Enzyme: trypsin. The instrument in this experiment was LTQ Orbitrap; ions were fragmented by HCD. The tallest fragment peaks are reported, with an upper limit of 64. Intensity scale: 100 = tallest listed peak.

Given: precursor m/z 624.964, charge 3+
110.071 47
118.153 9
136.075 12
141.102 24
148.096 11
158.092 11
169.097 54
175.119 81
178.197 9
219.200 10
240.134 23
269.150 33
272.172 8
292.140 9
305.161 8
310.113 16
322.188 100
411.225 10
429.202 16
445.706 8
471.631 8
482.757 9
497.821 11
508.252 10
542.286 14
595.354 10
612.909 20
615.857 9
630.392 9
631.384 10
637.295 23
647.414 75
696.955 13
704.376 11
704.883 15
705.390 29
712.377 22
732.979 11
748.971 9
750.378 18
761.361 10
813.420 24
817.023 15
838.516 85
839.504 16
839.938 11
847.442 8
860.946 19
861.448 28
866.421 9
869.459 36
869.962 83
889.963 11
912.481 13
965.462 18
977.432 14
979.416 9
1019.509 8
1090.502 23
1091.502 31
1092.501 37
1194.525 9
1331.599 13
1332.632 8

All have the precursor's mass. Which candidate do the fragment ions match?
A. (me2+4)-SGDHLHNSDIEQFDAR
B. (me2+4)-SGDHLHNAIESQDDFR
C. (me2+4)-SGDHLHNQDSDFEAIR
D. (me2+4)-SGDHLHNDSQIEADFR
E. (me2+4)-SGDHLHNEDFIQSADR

Candidate D. Matches among the b and y ions: 7 for A, 7 for B, 7 for C, 10 for D and 6 for E.

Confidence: high
Peaks accounted for:
y1 175.119
y2 322.188
y4 508.252
y5 637.295
y6 750.378
y8 965.462
y11 1331.599
b3 292.140
b4 429.202
b5 542.286
y1-NH3 158.092
y2-NH3 305.161
b8-H2O²⁺ 445.706
b9-H2O 977.432
GDH internal 310.113
imm(H) 110.071